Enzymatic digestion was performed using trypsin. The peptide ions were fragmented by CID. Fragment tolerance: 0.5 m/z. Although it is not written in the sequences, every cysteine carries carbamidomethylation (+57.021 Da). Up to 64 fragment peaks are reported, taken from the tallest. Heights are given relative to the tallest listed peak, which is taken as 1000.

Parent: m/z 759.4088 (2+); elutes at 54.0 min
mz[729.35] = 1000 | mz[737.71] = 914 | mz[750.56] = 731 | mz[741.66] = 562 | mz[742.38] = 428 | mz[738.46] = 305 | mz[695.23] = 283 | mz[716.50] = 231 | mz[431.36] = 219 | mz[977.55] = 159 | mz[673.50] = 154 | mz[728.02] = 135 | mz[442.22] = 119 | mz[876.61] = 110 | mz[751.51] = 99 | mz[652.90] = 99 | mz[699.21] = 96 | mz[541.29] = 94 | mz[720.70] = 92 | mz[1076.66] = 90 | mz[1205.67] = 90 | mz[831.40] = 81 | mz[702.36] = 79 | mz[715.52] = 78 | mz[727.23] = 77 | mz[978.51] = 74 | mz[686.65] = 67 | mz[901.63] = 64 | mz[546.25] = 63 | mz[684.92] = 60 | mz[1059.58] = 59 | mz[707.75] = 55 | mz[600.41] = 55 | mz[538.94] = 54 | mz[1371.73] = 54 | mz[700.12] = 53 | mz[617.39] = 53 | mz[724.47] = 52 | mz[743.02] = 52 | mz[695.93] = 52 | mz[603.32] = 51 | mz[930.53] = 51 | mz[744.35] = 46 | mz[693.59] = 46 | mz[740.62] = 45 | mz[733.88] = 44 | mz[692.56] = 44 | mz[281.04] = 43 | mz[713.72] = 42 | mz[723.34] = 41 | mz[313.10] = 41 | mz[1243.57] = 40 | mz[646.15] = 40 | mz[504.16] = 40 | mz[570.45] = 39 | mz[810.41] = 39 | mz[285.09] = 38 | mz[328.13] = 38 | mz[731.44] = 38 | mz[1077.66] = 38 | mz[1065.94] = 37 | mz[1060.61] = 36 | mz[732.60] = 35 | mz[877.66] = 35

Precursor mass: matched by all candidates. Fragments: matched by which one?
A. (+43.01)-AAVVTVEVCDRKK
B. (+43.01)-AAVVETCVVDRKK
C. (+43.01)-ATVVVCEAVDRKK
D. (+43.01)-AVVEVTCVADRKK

Selected: D, (+43.01)-AVVEVTCVADRKK. Totals of matched b and y ions: 9 for A, 9 for B, 8 for C and 19 for D.

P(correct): 85%
Peak assignments:
mz,ion
750.56,precursor-H2O^2
716.50,y6
431.36,y3
977.55,y8
442.22,b4
876.61,y7
652.90,y11^2
541.29,b5
1076.66,y9
1205.67,y10
978.51,y8+i
901.63,b8
546.25,y4
600.41,y5-NH3
538.94,y9^2
1371.73,b12
617.39,y5
603.32,y10^2
313.10,b3
1243.57,b11
1077.66,y9+i
877.66,y7+i